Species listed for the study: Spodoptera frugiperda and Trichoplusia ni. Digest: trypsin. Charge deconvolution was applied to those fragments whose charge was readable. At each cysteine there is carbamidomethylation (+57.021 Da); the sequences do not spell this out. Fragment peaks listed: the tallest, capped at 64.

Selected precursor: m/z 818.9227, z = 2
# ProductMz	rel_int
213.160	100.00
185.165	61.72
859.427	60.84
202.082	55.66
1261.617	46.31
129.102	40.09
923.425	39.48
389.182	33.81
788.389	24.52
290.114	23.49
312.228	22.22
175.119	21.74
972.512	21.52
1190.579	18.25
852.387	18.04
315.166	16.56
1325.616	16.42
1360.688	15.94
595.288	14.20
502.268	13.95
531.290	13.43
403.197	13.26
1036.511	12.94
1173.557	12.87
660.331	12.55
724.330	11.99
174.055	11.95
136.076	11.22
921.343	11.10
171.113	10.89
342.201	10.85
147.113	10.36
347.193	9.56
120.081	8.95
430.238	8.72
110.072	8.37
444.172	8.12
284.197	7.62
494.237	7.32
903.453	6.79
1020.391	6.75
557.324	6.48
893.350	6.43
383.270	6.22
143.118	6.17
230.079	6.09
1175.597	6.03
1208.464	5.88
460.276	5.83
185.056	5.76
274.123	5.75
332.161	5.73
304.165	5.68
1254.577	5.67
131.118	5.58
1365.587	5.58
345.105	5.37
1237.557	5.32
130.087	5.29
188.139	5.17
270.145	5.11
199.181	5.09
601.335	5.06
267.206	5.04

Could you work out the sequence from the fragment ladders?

The neutral mass is 1635.831 Da for the 2+ precursor at m/z 818.9227.

The y ladder begins at 19.018 (water plus a proton) and is read from the C-terminus:
y1 175.119: +156.101 = R
y 494.237: +319.118 = an unread stretch
y 595.288: +101.051 = T
y 724.330: +129.042 = E
y 852.387: +128.057 = Q
y 923.425: +71.038 = A
y 1036.511: +113.086 = L/I
y 1254.577: +218.066 = a gap that may be A + M(+15.99), or M + S (this step gives no order)
y 1325.616: +71.039 = A
Gap from the last y ion to MH+: 311.22 = an unread stretch

The b-ion series, read from the N-terminus, with a start of 1.007 (one proton):
b2 213.160: +212.153 = a gap that may be L/I + V (this step gives no order)
b3 312.228: +99.068 = V
b4 383.270: +71.042 = A
b 601.335: +218.065 = a gap that may be A + M(+15.99), or M + S (this step gives no order)

Putting the steps together: [212.153]VA[218.065]LAQET[319.118]R. This is not a full sequence. L stands for leucine or isoleucine, which have the same mass.

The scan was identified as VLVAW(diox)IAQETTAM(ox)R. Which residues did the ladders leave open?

VL weighs 212.152, for the gap of 212.153.
W(diox) weighs 218.069, for the gap of 218.065.
TAM(ox) weighs 319.120, for the gap of 319.118.
Its calculated mass is 1635.829 Da, and the precursor gives 1635.831.

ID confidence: probable
Ion assignments:
175.12 y1
494.24 y4
595.29 y5
724.33 y6
852.39 y7
923.43 y8
1036.51 y9
1254.58 y10
1325.62 y11
213.16 b2
312.23 b3
383.27 b4
601.34 b5
430.24 y4-CH4SO
531.29 y5-CH4SO
660.33 y6-CH4SO
788.39 y7-CH4SO
859.43 y8-CH4SO
972.51 y9-CH4SO
1190.58 y10-CH4SO
1237.56 y10-NH3
1261.62 y11-CH4SO
1360.69 y12-CH4SO
185.17 a2
284.20 LVA internal
389.18 VAW(diox) internal
403.20 AW(diox)I internal
502.27 LVAW(diox) internal